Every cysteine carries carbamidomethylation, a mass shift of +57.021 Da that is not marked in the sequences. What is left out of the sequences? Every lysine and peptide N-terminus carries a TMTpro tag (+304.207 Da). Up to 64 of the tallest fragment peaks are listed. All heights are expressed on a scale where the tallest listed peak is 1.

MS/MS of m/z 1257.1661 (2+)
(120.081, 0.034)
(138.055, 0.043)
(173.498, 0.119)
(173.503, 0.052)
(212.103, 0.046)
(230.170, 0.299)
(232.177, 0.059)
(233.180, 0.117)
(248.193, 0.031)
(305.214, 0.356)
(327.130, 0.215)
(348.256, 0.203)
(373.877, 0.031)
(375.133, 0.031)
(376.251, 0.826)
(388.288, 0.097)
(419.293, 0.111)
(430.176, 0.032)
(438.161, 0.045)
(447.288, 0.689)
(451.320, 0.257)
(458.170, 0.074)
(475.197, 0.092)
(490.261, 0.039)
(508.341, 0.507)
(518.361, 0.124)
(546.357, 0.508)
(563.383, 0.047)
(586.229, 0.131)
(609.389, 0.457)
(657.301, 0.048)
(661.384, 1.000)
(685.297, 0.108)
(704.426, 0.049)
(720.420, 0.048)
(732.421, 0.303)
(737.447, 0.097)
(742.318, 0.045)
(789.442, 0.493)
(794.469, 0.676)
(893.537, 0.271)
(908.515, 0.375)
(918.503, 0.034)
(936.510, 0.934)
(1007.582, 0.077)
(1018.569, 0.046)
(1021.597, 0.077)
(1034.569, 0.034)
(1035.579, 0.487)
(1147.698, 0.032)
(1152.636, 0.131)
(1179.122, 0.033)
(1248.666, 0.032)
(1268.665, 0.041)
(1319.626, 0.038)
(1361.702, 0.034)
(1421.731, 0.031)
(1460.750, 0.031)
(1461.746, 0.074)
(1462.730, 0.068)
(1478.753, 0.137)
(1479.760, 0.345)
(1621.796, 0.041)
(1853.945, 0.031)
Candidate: AAVDAGFVPNDMQVGQTGK
Conf.: very strong, 99%
Could also be: none in contention
Formula: C97[13C]14H179N25[15N]4O34S | Share of listed intensity explained: 83% | Organism: Rattus norvegicus | Neutral mass: 2512.318 Da | Residues the ladder does not order: P9-D11
Fragment assignments: 451.320: y1, 508.341: y2, 609.389: y3, 737.447: y4, 794.469: y5, 893.537: y6, 1021.597: y7, 1152.636: y8, 1478.753: y11, 376.251: b1, 447.288: b2, 546.357: b3, 661.384: b4, 732.421: b5, 789.442: b6, 936.510: b7, 1035.579: b8, 1361.702: b11, 720.420: y4-17, 1460.750: y11-18, 918.503: b7-18, 348.256: a1, 419.293: a2, 518.361: a3, 704.426: a5, 908.515: a7, 1007.582: a8, 1248.666: precursor-17(2+), 212.103: int. PN, 327.130: int. PND, 375.133: int. DMQ, 458.170: int. PNDM, 586.229: int. PNDMQ, 685.297: int. PNDMQV, 120.081: imm. F, 305.214: intact tag

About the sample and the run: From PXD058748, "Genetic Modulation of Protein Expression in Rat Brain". The analysed material came from Rattus norvegicus. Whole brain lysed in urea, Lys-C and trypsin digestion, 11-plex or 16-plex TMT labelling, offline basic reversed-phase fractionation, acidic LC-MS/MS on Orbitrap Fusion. Recorded for this sample: material: whole brain. The peptides come from proteins digested with trypsin. MS2 spectra: HCD, acquired on Orbitrap Fusion.